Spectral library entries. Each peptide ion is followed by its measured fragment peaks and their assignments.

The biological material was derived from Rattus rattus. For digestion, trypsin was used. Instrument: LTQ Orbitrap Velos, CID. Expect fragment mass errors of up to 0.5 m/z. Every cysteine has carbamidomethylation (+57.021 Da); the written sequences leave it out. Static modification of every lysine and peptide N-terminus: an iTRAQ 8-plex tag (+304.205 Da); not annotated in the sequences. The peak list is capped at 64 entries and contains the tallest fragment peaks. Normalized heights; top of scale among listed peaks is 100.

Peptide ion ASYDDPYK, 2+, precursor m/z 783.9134
305.3;1
364.2;1
376.3;8 = b(1)
445.3;2 = b(2)-H2O
451.4;13 = y(1)
452.4;1 = y(1) 13C
457.3;4
463.3;2 = b(2)
596.7;3
598.2;1
608.5;3 = b(3)-H2O
614.4;2 = y(2)
617.6;1
626.4;3 = b(3)
666.1;2
669.5;1
693.5;3 = y(3)-H2O
710.5;9
711.5;97 = y(3)
712.5;18 = y(3) 13C
718.0;4
718.6;3
723.7;2
731.8;3
732.5;1
740.5;2
741.5;26 = b(4)
742.5;4 = b(4) 13C
750.8;2
751.7;1
758.4;1
759.5;2
826.5;14 = y(4)
827.5;3 = y(4) 13C
838.4;3 = b(5)-H2O
855.4;6
856.5;100 = b(5)
857.5;24 = b(5) 13C
887.7;2
941.6;4 = y(5)
953.5;1 = b(6)
1104.6;2 = y(6)
1116.6;2 = b(7)
1133.6;2
1134.7;2
1191.7;9 = y(7)
1192.6;3 = y(7) 13C
1243.9;1
1244.7;2
1261.8;3
1262.6;24
1263.7;8
1344.6;2
1345.7;1
1346.7;2
1347.7;3
1348.7;7
1349.7;4
1406.9;1
1418.7;1
1421.8;2
1422.7;2
1423.7;2
1424.8;2
How sure: 99%

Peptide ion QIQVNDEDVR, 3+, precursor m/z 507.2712
175.1;3 = y(1)
242.2;17
274.0;28
282.3;7
283.2;3
305.3;4
329.4;3
337.8;36 = b(3)++
370.3;3
374.4;10 = y(6)++
378.5;3
387.4;51 = b(4)++
389.1;8 = y(3)
415.1;9
420.3;4
423.9;23 = y(7)++
432.3;7
433.4;100 = b(1)
434.3;9 = b(1) 13C
435.5;3
444.4;4 = b(5)++
451.4;9
452.5;4
469.4;3
470.4;5
474.3;3
478.8;9 = y(8)-H2O++
479.4;12
518.3;17 = y(4)
529.3;4
533.4;3
534.4;6
535.7;7
544.5;20 = y(9)++
545.4;3
546.4;38 = b(2)
547.4;6 = b(2) 13C
566.5;3 = b(7)++
570.2;3
607.1;3
615.2;5
616.1;3
623.8;5
624.4;3
633.4;25 = y(5)
634.4;5 = y(5) 13C
638.4;3
673.6;7 = b(9)++
674.5;58 = b(3)
675.5;9 = b(3) 13C
730.4;12 = y(6)-NH3
731.3;3 = y(6)-NH3 13C
747.4;78 = y(6)
748.4;16 = y(6) 13C
773.6;15 = b(4)
774.6;3 = b(4) 13C
814.3;3
829.5;11
830.5;4
846.5;40 = y(7)
847.5;13 = y(7) 13C
957.6;4
974.5;10 = y(8)
975.7;4 = y(8) 13C
How sure: 99%